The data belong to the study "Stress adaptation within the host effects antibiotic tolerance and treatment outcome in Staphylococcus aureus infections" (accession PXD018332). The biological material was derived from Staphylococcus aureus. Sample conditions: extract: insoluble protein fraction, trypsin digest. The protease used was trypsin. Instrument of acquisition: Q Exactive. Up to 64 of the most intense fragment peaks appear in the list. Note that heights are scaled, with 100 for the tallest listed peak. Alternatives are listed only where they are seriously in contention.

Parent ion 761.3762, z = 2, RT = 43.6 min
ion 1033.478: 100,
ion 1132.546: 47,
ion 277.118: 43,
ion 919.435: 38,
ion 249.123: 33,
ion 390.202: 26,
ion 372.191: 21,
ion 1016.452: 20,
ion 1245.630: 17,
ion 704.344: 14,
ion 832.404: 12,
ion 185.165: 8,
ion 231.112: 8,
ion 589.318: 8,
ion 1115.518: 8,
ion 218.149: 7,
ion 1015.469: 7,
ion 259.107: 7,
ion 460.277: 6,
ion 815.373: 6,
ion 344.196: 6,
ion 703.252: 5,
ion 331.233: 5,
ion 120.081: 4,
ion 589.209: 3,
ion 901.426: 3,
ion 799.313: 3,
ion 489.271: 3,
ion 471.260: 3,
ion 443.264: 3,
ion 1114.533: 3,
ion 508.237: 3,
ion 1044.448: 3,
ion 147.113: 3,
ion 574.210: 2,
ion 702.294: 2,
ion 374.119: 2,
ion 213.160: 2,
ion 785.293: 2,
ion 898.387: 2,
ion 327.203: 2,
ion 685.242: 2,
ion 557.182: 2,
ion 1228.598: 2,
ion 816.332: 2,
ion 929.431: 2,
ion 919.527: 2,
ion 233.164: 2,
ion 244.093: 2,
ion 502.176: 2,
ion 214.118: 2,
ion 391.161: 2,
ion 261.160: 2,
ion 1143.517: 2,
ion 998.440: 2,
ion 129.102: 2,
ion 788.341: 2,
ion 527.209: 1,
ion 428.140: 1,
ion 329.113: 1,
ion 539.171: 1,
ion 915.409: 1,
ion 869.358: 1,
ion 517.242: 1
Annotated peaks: 147.113 (y1); 218.149 (y2); 331.233 (y3); 460.277 (y4); 589.318 (y5); 704.344 (y6); 832.404 (y7); 919.435 (y8); 1033.478 (y9); 517.242 (y9 2+); 1132.546 (y10); 1245.630 (y11); 277.118 (b2); 390.202 (b3); 489.271 (b4); 129.102 (y1-H2O); 815.373 (y7-NH3); 901.426 (y8-H2O); 1015.469 (y9-H2O); 1016.452 (y9-NH3); 508.237 (y9-H2O 2+); 1114.533 (y10-H2O); 1115.518 (y10-NH3); 1228.598 (y11-NH3); 259.107 (b2-H2O); 372.191 (b3-H2O); 471.260 (b4-H2O); 249.123 (a2); 185.165 (int LV-CO); 213.160 (int LV); 214.118 (int VN); 233.164 (int FL-CO); 244.093 (int QD); 261.160 (int FL); 327.203 (int LVN); 374.119 (int DEE); 502.176 (int QDEE); 120.081 (imm. F)
Sequences that fit:
#1 EFLVNSQDEEIAK 99%
Modifications: none
Molecular formula: C66H104N16O25
Precursor mass error: +1.3 ppm
Share of listed intensity explained: 88%
Stretches of unproven order: E1-F2